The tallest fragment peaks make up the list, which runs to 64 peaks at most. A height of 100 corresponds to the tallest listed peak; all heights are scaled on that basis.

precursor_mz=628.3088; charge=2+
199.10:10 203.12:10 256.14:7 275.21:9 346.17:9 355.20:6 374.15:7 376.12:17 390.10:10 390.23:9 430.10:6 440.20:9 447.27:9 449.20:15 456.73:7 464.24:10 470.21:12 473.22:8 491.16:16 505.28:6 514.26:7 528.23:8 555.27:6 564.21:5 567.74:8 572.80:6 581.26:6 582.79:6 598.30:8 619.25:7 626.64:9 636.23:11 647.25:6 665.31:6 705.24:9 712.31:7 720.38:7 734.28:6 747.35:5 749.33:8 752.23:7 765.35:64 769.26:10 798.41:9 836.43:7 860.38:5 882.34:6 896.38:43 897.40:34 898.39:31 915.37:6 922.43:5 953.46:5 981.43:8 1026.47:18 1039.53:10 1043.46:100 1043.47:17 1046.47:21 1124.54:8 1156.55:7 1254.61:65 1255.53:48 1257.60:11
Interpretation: VIFMTC[Carbamidomethyl]NDKK, 99%
Modifications: carbamidomethylation on C6
Elemental formula: C54H90N14O16S2
Precursor mass error: -5.6 ppm
Matched intensity: 32%
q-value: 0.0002
Neutral mass: 1254.603 Da
Order taken from the database: T5-N7
Ions assigned: y2 275.21; y3 390.23; y7-17^2 440.20; internal TC[Carbamidomethyl]ND 491.16; b9^2 555.27; y6-18 747.35; y6 765.35; y7 896.38; b8 981.43; y8 1043.46; y9 1156.55

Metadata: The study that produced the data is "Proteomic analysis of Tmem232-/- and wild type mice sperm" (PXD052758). The material is from Mus musculus. Conditions of this sample: material: sperm from caudal epididymis; time: 8 weeks old; multiplexed genotypes: Tmem232 knockout and wild type. Digestion of the proteins employed trypsin. Measured on timsTOF Pro. Fragment peaks have been charge-reduced to 1+ wherever their charge could be determined.